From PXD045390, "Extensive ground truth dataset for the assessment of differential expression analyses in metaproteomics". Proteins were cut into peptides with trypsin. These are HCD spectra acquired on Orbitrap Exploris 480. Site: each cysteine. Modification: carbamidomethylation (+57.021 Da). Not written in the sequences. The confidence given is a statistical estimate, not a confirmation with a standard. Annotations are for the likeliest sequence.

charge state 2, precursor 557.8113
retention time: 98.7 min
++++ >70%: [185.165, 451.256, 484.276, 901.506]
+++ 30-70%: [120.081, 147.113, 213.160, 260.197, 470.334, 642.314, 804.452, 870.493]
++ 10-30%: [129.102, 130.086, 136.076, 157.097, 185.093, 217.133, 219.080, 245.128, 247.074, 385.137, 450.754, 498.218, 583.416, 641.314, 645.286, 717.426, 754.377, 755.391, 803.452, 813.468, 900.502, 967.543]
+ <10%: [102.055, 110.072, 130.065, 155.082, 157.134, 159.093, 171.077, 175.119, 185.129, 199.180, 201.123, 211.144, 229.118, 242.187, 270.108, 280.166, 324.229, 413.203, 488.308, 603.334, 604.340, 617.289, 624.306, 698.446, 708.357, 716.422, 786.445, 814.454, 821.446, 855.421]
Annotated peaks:
484.276 y9^2+
870.493 y8
260.197 y2
120.081 immonium F
147.113 y1
470.334 y4
129.102 y1-H2O
217.133 a2
130.086 y1-NH3
967.543 y9
498.218 int. PGDDI
583.416 y5
813.468 y7
645.286 b6
385.137 int. PGDD
245.128 b2
855.421 b8
698.446 y6
270.108 int. PGD
242.187 y2-H2O
324.229 int. IPI
617.289 a6
Assignment: FPGDDIPIIK, 99%
Formula: C53H83N11O15
Monoisotopic mass: 1113.6070 Da
Mass error: +0.9 ppm
Explained intensity: 43%
Source protein: Elongation factor Tu (tuf1, Q1MIE3)
Protein positions: 158-167
Protein's organism: Rhizobium johnstonii
Measured neutral mass: 1113.608 Da